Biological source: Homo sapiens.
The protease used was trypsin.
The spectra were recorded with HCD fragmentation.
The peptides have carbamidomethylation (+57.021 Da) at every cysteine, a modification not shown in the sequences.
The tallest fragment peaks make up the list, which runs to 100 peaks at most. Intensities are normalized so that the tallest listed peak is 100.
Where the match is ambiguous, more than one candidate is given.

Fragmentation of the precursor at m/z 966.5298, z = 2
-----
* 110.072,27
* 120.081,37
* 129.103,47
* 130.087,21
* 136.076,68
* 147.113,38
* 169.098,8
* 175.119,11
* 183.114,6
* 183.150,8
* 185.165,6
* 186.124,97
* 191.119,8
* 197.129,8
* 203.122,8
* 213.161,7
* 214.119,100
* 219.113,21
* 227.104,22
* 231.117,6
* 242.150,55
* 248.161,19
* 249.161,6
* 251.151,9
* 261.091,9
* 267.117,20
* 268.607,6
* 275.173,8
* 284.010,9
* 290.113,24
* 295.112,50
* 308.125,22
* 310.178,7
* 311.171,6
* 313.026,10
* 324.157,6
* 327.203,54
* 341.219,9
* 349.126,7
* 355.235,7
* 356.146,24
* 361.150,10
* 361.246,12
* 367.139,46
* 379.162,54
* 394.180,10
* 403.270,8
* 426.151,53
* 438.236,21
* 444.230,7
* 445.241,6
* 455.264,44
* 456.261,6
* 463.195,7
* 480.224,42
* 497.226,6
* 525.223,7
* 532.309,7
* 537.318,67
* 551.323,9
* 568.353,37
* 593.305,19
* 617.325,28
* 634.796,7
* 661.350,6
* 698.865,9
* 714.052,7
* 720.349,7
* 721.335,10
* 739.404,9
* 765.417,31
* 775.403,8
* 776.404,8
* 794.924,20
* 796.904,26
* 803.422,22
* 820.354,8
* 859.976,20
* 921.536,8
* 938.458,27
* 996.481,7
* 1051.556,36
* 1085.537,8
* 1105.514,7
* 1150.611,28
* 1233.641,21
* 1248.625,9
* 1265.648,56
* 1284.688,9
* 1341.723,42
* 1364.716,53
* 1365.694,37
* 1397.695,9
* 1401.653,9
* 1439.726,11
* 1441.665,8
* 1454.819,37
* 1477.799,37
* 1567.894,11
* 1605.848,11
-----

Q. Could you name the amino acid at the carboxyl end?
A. Lysine, written K.

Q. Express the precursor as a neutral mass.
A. (m/z − 1.00728) × 2 = 1931.045 Da.

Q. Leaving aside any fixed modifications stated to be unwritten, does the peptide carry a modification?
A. No reportable modification.

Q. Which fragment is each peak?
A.
129.103  y1-H2O
130.087  y1-NH3
136.076  Y immonium
147.113  y1
185.165  internal VI-CO
186.124  a2
213.161  internal VI
214.119  b2
242.150  internal IQ
275.173  y2
310.178  b3-NH3
327.203  b3
341.219  internal VIQ
355.235  internal IQL
403.270  y3
438.236  b4-NH3
455.264  b4
532.309  y4
551.323  b5-NH3
568.353  b5
661.350  y5
739.404  y12^2+
765.417  b7-NH3
775.403  y6
794.924  y13-NH3^2+
803.422  y13^2+
859.976  y14^2+
938.458  y7
1051.556  y8
1150.611  y9
1248.625  y10-NH3
1265.648  y10
1364.716  y11
1477.799  y12
1605.848  y13

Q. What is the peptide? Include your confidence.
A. NVIQLVDVLYNEEKQK
Conf.: 0.99

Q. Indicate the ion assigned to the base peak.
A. That peak, m/z 214.119, is b2: the first 2 residues (NV), charge 1+.

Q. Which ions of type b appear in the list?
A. b2, b3, b4 and b5.

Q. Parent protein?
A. Serine/threonine-protein kinase STK11 (STK11, Q15831), residues 109 to 124.

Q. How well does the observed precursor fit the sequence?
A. Calculated m/z: 966.5255; error: +4.5 ppm.